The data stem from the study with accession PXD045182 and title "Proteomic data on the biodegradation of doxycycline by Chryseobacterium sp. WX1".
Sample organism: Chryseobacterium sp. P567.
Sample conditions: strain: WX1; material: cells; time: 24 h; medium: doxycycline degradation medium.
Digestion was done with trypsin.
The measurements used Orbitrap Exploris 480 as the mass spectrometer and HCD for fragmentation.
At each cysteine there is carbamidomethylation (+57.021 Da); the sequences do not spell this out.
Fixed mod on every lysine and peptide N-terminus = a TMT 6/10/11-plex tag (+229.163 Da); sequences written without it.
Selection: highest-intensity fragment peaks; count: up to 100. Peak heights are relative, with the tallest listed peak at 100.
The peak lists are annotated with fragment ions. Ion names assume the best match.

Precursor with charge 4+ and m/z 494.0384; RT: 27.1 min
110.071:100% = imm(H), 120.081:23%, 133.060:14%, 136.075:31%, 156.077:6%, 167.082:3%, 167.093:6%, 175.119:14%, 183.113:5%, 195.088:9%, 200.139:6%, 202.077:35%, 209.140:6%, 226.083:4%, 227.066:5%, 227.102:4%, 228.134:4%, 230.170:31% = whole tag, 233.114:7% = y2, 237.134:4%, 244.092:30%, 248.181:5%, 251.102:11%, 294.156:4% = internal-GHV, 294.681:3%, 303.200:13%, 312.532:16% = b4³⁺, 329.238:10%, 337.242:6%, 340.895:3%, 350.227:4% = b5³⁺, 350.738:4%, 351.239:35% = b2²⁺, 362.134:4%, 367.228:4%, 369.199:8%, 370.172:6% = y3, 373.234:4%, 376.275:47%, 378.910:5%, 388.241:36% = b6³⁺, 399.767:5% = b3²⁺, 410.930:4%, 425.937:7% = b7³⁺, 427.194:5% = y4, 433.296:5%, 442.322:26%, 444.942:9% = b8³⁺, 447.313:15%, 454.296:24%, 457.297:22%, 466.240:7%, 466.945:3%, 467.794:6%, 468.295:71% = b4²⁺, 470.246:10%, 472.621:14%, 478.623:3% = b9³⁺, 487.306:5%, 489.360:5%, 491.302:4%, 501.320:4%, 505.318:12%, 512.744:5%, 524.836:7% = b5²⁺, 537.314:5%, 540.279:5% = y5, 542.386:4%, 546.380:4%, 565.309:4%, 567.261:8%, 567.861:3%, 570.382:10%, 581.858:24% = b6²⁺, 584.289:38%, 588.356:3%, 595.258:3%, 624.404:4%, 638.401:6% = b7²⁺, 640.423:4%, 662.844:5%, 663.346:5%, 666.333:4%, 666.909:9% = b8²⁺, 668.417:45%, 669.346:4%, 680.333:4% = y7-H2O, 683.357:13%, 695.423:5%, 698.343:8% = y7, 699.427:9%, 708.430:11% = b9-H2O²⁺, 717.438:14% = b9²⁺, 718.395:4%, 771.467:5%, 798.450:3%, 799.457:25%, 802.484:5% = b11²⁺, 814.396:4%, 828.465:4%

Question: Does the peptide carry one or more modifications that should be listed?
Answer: No, none to report.

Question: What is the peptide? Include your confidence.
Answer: NKPHLNIGTIGHVD 99%

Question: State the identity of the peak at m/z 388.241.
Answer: That's b6³⁺ at m/z 388.241, in other words the first 6 residues (NKPHLN), charge 3+.

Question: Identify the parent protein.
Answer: Elongation factor Tu (tuf, A0A1Z3W546, Chryseobacterium indologenes), residues 9 to 22; the same sequence is also encoded elsewhere (other genes: 1).

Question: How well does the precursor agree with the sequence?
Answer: Error -0.8 ppm vs. calculated m/z 494.0388.